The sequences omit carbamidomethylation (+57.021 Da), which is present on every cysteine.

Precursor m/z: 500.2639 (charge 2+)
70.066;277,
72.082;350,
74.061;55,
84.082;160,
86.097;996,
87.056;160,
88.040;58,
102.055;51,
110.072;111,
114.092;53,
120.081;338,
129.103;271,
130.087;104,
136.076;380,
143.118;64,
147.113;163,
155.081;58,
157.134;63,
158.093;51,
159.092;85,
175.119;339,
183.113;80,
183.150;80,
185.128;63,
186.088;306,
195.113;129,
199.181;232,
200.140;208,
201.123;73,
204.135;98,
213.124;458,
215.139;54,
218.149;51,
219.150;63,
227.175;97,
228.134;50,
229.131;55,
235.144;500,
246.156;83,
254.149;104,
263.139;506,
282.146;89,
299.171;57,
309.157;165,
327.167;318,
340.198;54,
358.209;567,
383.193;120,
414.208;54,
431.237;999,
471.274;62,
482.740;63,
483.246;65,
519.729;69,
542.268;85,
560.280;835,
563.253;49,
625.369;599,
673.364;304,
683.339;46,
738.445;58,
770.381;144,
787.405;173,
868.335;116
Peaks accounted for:
175.119  y1 +R
246.156  y2 +A
431.237  y4 +GQ
560.280  y5 +E
673.364  y6 +L
787.405  y7 +N
213.124  b2 +(fo)-IA
327.167  b3 +N
158.093  y1-NH3
229.131  y2-NH3
414.208  y4-NH3
542.268  y5-H2O
770.381  y7-NH3
195.113  b2-H2O
309.157  b3-H2O
114.092  a1
185.128  a2
299.171  a3
186.088  int. AN
200.140  int. NL-CO
228.134  int. NL
86.097  L/I immonium
87.056  N immonium
102.055  E immonium
Candidates:
- (fo)-IANLEGQAR, 80%
Neutral mass: 998.513 Da

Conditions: Organism: Sordaria macrospora. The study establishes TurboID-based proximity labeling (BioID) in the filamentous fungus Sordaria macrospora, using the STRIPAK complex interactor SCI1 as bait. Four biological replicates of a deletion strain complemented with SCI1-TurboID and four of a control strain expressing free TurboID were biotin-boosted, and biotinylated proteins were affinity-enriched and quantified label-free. The sample: material: mycelium; medium: Sordaria Westergaard's medium with 50 nM biotin and 40 mg/L arginine; time: 4 days growth; treatment: biotin boost 10 µM, 30 min; extract: biotin affinity purification (Strep-Tactin). Protease for the digest: trypsin. For these measurements the instrument was Q Exactive HF. Multiply charged fragments may be listed at their singly charged m/z, since the data were charge-deconvoluted.